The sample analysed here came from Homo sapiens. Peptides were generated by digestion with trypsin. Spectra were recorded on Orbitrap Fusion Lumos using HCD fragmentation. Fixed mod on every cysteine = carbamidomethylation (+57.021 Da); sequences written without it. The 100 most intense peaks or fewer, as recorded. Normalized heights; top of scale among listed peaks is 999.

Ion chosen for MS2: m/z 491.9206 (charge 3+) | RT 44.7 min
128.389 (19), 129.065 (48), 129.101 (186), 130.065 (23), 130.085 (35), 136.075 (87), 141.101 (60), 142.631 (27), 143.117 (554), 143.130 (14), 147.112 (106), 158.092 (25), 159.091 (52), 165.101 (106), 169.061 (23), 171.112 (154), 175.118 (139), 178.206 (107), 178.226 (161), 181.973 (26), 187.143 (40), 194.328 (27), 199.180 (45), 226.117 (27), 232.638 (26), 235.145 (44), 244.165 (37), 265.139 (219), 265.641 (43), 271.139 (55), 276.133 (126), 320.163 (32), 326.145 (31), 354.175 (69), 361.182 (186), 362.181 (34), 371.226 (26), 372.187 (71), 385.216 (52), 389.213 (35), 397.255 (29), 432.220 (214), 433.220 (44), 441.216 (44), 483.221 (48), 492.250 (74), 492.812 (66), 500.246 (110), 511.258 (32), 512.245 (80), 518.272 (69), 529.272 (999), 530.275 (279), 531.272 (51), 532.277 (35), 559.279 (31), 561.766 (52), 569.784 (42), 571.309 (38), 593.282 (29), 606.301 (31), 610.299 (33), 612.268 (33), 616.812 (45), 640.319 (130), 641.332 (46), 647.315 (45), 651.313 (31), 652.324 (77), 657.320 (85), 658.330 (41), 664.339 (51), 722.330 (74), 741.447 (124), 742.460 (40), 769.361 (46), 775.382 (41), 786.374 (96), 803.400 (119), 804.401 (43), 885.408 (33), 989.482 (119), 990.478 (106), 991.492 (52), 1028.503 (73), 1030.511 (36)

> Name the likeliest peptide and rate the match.
GLFQK(gg)EQPAGER (confidence 99%)

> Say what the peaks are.
175.118 y1 | 361.182 y3 | 432.220 y4 | 529.272 y5 | 265.139 y5++ | 657.320 y6 | 786.374 y7 | 1028.503 y8 | 652.324 y10++ | 171.112 b2 | 158.092 y1-NH3 | 511.258 y5-H2O | 512.245 y5-NH3 | 320.163 y6-H2O++ | 569.784 y9-H2O++ | 143.117 a2 | 129.065 internal-AG | 226.117 internal-QP | 276.133 internal-FQ | 354.175 internal-QPAG | 372.187 internal-K(gg)E | 500.246 internal-QK(gg)E | 518.272 internal-FQK(gg) | 647.315 internal-FQK(gg)E | 265.641 y5++ M+1 | 362.181 y3 M+1 | 433.220 y4 M+1 | 530.275 y5 M+1

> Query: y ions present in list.
y1, y3, y4, y5, y6, y7, y8 and y10.

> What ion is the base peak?
The peak at m/z 529.272 is y5: the last 5 residues (PAGER), charge 1+.

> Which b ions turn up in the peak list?
b2.

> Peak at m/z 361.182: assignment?
The annotation at m/z 361.182 is y3, which stands for the last 3 residues (GER), charge 1+.